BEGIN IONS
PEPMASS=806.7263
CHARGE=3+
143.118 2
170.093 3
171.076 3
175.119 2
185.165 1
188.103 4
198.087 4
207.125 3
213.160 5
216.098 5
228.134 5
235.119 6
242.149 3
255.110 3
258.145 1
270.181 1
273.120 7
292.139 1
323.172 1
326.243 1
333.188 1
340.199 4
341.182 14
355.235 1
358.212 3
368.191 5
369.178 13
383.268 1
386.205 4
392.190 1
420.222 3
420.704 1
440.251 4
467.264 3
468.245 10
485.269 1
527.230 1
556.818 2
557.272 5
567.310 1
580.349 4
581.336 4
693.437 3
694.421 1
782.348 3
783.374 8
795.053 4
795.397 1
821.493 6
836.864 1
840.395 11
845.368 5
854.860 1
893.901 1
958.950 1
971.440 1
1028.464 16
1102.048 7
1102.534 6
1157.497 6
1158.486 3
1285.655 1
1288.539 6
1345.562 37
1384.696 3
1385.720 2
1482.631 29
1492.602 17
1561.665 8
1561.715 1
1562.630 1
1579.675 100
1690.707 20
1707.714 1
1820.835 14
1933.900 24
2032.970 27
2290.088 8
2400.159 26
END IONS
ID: QSGIVLLQPHGMEGMGPEHSSAR
Reliability: confident, 99%
Lower-ranked matches: n/a
Chemical formula: C101H164N32O33S2
Matched intensity: 80%
Bonds covered: 20 of 22
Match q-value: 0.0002
Source protein: 2-oxoglutarate dehydrogenase, mitochondrial (LOC113495459, A0A7E5VP95)
Residues: 783-805
Protein's organism: Trichoplusia ni
Explained peaks: y1 (175.12); int IV-CO (185.17); a2 (188.10); b2-H2O (198.09); int PH-CO (207.13); int IV (213.16); b2 (216.10); int PH (235.12); int LQ (242.15); b3-H2O (255.11); int SGI (258.15); int GIV (270.18); b3 (273.12); int PHG (292.14); int IVL (326.24); y3 (333.19); int LLQ (355.24); b4-H2O (368.19); b4-NH3 (369.18); int GIVL (383.27); b4 (386.21); y7²⁺ (392.19); y4 (420.22); y8²⁺ (420.70); b5-H2O (467.26); b5-NH3 (468.25); b5 (485.27); b11-H2O²⁺ (556.82); y5 (557.27); b6-H2O (580.35); b6-NH3 (581.34); b7-H2O (693.44); b7-NH3 (694.42); y7 (783.37); b8-H2O (821.49); y8 (840.40); y16-H2O²⁺ (845.37); y18-NH3²⁺ (958.95); y9 (971.44); y10 (1028.46); y21²⁺ (1102.05); y11 (1157.50); y12 (1288.54); y13 (1345.56); y14 (1482.63); y15-H2O (1561.67); y15-NH3 (1562.63); y15 (1579.68); y16-NH3 (1690.71); y16 (1707.71); y17 (1820.84); y18 (1933.90); y19 (2032.97); y22 (2290.09)

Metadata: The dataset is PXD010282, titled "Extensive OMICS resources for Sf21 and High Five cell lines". Organisms in this study: Spodoptera frugiperda and Trichoplusia ni. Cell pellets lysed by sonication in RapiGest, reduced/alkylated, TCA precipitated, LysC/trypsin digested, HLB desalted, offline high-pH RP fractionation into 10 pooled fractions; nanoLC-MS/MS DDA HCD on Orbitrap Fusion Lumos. Digestion enzyme: trypsin. Multiply charged fragments may be listed at their singly charged m/z, since the data were charge-deconvoluted.